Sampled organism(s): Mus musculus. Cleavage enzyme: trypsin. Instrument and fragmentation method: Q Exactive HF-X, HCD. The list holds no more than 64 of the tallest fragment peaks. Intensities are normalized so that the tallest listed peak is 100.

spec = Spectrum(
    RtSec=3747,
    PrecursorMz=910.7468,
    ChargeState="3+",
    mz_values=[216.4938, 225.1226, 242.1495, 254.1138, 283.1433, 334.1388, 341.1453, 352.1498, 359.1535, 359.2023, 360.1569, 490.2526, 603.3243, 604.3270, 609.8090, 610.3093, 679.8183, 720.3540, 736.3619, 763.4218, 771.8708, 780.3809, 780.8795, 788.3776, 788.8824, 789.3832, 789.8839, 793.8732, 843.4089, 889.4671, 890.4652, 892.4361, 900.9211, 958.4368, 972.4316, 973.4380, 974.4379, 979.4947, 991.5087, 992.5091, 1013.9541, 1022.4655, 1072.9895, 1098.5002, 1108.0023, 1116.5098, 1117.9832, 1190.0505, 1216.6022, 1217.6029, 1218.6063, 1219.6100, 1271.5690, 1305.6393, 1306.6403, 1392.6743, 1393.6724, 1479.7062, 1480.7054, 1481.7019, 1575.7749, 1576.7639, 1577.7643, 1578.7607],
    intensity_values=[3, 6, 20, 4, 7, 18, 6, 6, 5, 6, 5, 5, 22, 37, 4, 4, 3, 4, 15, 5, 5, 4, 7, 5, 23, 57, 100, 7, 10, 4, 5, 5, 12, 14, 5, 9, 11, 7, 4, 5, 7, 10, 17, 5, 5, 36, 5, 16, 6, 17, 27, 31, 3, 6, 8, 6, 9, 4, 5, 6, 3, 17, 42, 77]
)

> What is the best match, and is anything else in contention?
STYFSTQDDVDLYTDSEPRATYR, confident

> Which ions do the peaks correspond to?
* 763.4218 = y6
* 979.4947 = y8
* 490.2526 = y8++
* 679.8183 = y11++
* 736.3619 = y12++
* 793.8732 = y13++
* 843.4089 = y14++
* 900.9211 = y15++
* 958.4368 = y16++
* 1022.4655 = y17++
* 1072.9895 = y18++
* 1116.5098 = y19++
* 1190.0505 = y20++
* 1271.5690 = y21++
* 352.1498 = b3
* 1013.9541 = y17-NH3++
* 1108.0023 = y19-NH3++
* 334.1388 = b3-H2O

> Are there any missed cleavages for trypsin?
1; cleavage was missed after R19.

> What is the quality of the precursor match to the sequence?
Error +3.4 ppm vs. calculated m/z 910.7437.